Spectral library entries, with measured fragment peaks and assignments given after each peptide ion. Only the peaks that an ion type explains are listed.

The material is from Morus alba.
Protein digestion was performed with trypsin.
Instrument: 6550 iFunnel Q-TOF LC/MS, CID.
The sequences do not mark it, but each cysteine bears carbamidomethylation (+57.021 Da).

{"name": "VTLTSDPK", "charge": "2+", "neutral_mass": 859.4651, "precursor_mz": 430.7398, "mass": [72.080,74.060,84.079,86.096,129.101,147.111,173.126,183.114,201.121,244.166,296.197,421.731,547.268,599.295,617.309,660.359,761.408], "relInt": [100,17,8,29,12,12,66,9,52,97,9,12,36,21,32,72,33], "assignment": ["imm. V","imm. T","imm. K-NH3","imm. L/I","y1-H2O","y1","a2","b2-H2O","b2","y2","b3-H2O","prec-H2O++","y5","b6-H2O","b6","y6","y7"]}
Match confidence: 0.98

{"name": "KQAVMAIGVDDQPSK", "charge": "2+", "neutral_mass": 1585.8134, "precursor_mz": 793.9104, "mass": [84.079,129.102,257.161,427.267,459.248,729.856,742.424,958.483,1160.582,1256.624], "relInt": [57,85,42,41,66,100,58,97,44,63], "assignment": ["imm. K-NH3","y1-H2O","b2","b4","y4","y14++","b7","y9","y11","b12"]}
Match confidence: 0.99

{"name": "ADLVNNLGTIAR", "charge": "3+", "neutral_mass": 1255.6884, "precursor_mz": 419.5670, "mass": [72.079,86.095,87.055,159.075,175.119,185.165,187.069,213.158,246.161,300.152,342.214,359.239,399.219,413.895,460.281,470.269,499.295,513.262,517.306,627.307], "relInt": [25,100,8,6,12,6,5,5,9,6,6,6,13,8,7,14,15,6,56,11], "assignment": ["imm. V","imm. L/I","imm. N","a2","y1","int. LV-CO","b2","int. LV","y2","b3","y3-NH3","y3","b4","prec-NH3+++","y4","y9-H2O++","y5-H2O","b5","y5","b6"]}
Match confidence: 0.90

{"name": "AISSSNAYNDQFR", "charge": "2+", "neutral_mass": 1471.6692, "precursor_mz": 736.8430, "mass": [120.080,157.131,175.069,272.157,359.189,446.223,635.770,644.783,679.309,727.838,728.316,842.384,895.422,913.407,1027.456,1114.486,1288.553], "relInt": [42,93,29,100,41,52,36,77,40,26,53,90,32,46,50,50,64], "assignment": ["imm. F","a2","int. SS","b3","b4","b5","y11-H2O++","y11++","y5","prec-H2O++","prec-NH3++","y6","y7-H2O","y7","y8","y9","y11"]}
Match confidence: 0.99